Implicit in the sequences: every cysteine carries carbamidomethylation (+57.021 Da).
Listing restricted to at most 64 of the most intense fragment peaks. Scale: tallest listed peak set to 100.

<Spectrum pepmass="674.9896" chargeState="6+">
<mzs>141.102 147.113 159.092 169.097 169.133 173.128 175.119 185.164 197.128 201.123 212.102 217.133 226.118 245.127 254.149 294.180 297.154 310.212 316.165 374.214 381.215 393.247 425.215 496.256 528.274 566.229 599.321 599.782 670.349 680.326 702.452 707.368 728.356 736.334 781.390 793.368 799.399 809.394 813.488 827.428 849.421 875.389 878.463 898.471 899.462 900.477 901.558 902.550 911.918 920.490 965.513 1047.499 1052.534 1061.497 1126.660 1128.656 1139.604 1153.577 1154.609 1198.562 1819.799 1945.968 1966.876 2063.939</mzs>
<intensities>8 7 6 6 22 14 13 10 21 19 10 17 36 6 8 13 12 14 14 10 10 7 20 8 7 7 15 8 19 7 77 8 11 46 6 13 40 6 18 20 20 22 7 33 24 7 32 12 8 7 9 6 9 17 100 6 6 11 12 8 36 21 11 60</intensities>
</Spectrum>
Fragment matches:
| m/z | ion |
|---|---|
| 175.12 | y(1) |
| 374.21 | y(3) |
| 1061.50 | y(8) |
| 1198.56 | y(9) |
| 599.78 | y(9)++ |
| 793.37 | y(12)++ |
| 1819.80 | y(14) |
| 1966.88 | y(15) |
| 2063.94 | y(16) |
| 566.23 | b(5) |
| 736.33 | b(7) |
| 849.42 | b(8) |
| 425.22 | b(8)++ |
| 1047.50 | b(11)-NH3 |
| 310.21 | int. LPV |
| 316.17 | int. PFA |
Interpretation: AHNQDLGLAGSCLPVFSTLPFAYCNIHQVCHYAQR
Posterior probability: 90%
Other possibilities: nothing close
Elemental formula: C178H266N52O51S3 | Calculated monoisotopic mass: 4043.8982 Da | Error: -1.0 ppm | Backbone bonds with an ion: 11 of 34 | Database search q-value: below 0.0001 | Organism: Homo sapiens

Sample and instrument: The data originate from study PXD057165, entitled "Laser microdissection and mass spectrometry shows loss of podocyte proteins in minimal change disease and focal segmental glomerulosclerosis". Source organism: Homo sapiens. The sample: material: kidney glomeruli (laser-microdissected, FFPE biopsy); clinical group: membranous nephropathy. Proteins were digested with trypsin. Analysis was carried out on Q Exactive.